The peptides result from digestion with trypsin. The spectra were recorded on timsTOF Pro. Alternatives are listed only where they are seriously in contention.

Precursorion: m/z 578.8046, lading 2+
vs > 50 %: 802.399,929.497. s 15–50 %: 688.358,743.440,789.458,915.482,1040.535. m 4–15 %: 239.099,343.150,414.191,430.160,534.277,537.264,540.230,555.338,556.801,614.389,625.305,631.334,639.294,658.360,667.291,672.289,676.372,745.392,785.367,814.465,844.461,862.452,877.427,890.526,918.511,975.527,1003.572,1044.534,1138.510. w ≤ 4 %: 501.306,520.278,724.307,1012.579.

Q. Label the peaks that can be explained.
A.
y4+ 501.306
y5+ 614.389
y7+ 814.465
y8+ 929.497
b4+ 414.191
b6-NH3+ 639.294

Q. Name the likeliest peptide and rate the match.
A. VQDAELNLVR - fairly confident

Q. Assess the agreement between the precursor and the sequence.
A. The calculated m/z equals 578.8197; accordingly, the error equals -26.0 ppm.

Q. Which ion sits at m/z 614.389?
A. The ion y5+ gives the peak at m/z 614.389; it corresponds to the last 5 residues (LNLVR), charge 1+.

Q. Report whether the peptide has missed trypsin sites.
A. It has none.